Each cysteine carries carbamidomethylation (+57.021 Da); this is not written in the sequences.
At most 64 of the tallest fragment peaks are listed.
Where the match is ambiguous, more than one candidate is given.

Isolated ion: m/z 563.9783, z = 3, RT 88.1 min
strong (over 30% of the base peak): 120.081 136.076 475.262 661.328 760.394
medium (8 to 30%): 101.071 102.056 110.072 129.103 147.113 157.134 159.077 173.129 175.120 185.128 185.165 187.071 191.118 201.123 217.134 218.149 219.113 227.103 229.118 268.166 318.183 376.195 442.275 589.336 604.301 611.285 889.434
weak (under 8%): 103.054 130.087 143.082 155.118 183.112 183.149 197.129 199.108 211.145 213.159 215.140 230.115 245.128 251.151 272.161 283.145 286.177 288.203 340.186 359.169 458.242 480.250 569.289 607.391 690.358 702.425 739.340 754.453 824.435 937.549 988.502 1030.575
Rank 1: FAVLTGLVEVGEVSNR
Estimated confidence: 99%
Chemical formula: C75H124N20O24 | Precursor mass error: +2.0 ppm | Explained intensity: 59% | Cleavages seen: 11 of 15 | Source protein: Lipopolysaccharide-responsive and beige-like anchor protein (LRBA, P50851) | Location: 48-63 | Observed mass: 1688.913 Da | Order not shown by the fragments: F1-A2, L4-G6, S14-N15
Annotated peaks: 175.120 y1; 376.195 y3; 475.262 y4; 604.301 y5; 661.328 y6; 760.394 y7; 889.434 y8; 988.502 y9; 219.113 b2; 318.183 b3; 589.336 b6; 702.425 b7; 359.169 y3-NH3; 458.242 y4-NH3; 191.118 a2; 159.077 internal TG; 185.165 internal VL-CO; 187.071 internal GE; 197.129 internal LT-H2O; 201.123 internal VE-CO; 213.159 internal VL; 215.140 internal LT; 229.118 internal VE; 272.161 internal LTG; 102.056 immonium E; 120.081 immonium F

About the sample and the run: Taxonomy: Homo sapiens. Recorded for this sample: material: kidney tissue; method: LC-MS/MS, Q Exactive HF. The proteins were cleaved with trypsin. Fragmentation by HCD.